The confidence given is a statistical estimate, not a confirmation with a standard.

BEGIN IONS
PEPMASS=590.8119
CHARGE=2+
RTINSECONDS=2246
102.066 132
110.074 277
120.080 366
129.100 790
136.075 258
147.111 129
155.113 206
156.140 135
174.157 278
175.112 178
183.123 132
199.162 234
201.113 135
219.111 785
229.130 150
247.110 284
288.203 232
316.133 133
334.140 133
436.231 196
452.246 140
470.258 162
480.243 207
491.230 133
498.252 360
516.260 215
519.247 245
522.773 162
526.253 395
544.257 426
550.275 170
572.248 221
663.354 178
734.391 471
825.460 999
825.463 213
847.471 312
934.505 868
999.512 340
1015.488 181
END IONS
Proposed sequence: M(+15.99)VSIAINGFGR [99%]
Modifications: oxidation on M1; Theoretical neutral mass: 1179.6070 Da; Precursor mass error: +1.9 ppm; Intensity explained: 27%; Bond coverage: 6 of 10; Observed mass: 1179.609 Da
Assignments: immonium F 120.080, b2 247.110, b3-H2O 316.133, b3 334.140, y4 436.231, y5 550.275, y6 663.354, y7 734.391, y8 847.471, y9 934.505

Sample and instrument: Peptides were produced with trypsin as the protease.